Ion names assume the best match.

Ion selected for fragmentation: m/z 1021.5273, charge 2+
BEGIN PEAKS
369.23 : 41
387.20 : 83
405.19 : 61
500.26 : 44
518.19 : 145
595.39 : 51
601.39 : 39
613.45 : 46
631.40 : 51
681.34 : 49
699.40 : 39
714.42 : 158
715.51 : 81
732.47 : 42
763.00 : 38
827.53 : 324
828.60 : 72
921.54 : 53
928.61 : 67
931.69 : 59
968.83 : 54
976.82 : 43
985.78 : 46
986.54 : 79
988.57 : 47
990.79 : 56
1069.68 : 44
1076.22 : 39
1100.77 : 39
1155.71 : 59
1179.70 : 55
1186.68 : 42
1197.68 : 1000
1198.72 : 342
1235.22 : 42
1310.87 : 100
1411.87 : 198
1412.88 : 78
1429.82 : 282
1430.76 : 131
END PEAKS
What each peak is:
827.53: y7+
928.61: y8+ +T
1100.77: y10+ +AT
1197.68: y11+ +P
1310.87: y12+ +L
1411.87: y13+ +T
763.00: y14++ +I
405.19: b4+
518.19: b5+ +L
631.40: b6+ +I
732.47: b7+ +T
1179.70: y11-H2O+
387.20: b4-H2O+
500.26: b5-H2O+
613.45: b6-H2O+
714.42: b7-H2O+
715.51: b7-H2O+ 13C
828.60: y7+ 13C
1198.72: y11+ 13C
1412.88: y13+ 13C
Candidates:
1) (fo)-SSSDLITLPATTPPC(cam)PTKK (0.25)
Observed mass: 2041.040 Da

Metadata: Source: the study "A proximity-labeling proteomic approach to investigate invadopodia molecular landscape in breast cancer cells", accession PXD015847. Species: Homo sapiens. The proteins had been digested by trypsin. Run on LTQ Orbitrap Velos. MS2 resolution: low (0.5 m/z tolerance).